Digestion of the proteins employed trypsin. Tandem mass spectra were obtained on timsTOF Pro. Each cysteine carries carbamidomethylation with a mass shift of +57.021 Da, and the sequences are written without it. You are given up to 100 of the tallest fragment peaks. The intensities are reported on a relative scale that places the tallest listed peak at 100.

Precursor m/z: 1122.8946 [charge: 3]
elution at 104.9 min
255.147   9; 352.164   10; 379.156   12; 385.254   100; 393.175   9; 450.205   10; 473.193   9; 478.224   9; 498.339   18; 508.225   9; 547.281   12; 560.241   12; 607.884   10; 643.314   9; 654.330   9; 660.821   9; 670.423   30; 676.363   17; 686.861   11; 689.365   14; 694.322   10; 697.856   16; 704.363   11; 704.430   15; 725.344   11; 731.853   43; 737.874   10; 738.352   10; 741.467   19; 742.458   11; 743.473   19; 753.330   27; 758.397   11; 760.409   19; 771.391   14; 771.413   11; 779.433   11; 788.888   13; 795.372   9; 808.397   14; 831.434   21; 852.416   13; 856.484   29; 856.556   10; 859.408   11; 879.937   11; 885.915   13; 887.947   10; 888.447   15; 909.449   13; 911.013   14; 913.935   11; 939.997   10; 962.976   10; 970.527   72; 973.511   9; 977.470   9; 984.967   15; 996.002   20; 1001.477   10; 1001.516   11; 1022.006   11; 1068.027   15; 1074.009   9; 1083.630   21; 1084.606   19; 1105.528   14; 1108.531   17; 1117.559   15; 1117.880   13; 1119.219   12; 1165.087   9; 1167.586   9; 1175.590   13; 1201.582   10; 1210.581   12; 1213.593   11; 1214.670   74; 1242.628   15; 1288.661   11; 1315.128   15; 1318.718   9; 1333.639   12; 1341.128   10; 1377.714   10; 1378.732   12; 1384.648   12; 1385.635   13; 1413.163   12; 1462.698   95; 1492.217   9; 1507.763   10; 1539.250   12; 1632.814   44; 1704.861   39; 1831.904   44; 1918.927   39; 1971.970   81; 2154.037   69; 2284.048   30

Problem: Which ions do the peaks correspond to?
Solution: [(385.254, "y3"), (498.339, "y4"), (670.423, "y6"), (741.467, "y7"), (856.484, "y8"), (970.527, "y9"), (1083.630, "y10"), (1214.670, "y11"), (1377.714, "y12"), (689.365, "y12 2+"), (704.363, "b6"), (1105.528, "b9"), (1462.698, "b12"), (731.853, "b12 2+"), (1632.814, "b14"), (852.416, "b15 2+"), (887.947, "b16 2+"), (1831.904, "b17"), (1918.927, "b18"), (2284.048, "b21"), (1384.648, "b26 2+"), (255.147, "y2-NH3"), (808.397, "b14-NH3 2+"), (1971.970, "b19-H2O"), (1068.027, "b20-H2O 2+"), (1539.250, "b29-H2O 2+"), (676.363, "a6"), (888.447, "b16 2+ 13C")]

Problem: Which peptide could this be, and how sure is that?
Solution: ALQLDYYHTPLM[+15.9949]IGAAGSAYMINDAATILPR
Estimated confidence: near certain

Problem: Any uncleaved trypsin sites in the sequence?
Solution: Missed cleavages: none.